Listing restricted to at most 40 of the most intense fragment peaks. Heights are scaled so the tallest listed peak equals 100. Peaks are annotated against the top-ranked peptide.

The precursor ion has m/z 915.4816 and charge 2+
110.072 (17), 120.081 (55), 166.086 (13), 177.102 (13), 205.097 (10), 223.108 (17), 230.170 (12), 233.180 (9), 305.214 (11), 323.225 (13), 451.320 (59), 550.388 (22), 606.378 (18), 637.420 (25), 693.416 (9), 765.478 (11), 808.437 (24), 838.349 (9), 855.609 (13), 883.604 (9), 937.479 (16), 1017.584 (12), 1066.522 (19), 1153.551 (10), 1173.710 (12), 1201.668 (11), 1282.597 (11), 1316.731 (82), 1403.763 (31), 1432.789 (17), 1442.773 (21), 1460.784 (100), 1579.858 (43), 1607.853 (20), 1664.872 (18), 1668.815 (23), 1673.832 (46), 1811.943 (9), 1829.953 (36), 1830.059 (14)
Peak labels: y1 (166.086); y2 (223.108); b5 (883.604); b9 (1316.731); b10 (1403.763); b11 (1460.784); b12 (1607.853); b13 (1664.872); y2-H2O (205.097); b11-H2O (1442.773); a5 (855.609); a11 (1432.789); a12 (1579.858); prec (1829.953); imm(F) (120.081); tag ion (305.214)
ID: [TMTpro]-RPVLITGC[Carbamidomethyl]DSGFGF
ID confidence: 85%
Elemental formula: C76[13C]7H129N19[15N]2O23S
Calculated mass: 1828.9466 Da
Precursor mass error: +1.1 ppm
Protein match: D-beta-hydroxybutyrate dehydrogenase, mitochondrial (BDH1, A0A9F5JFF0)
Residues: 61-74
Taxon: Python bivittatus

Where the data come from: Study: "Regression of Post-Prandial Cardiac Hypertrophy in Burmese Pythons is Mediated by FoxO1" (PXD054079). Sample from Python bivittatus. Proteolysis: trypsin. What were the spectra measured on? Q Exactive HF-X. Peaks come from MaxQuant's processed lists, in which most multiply charged fragments are given as 1+.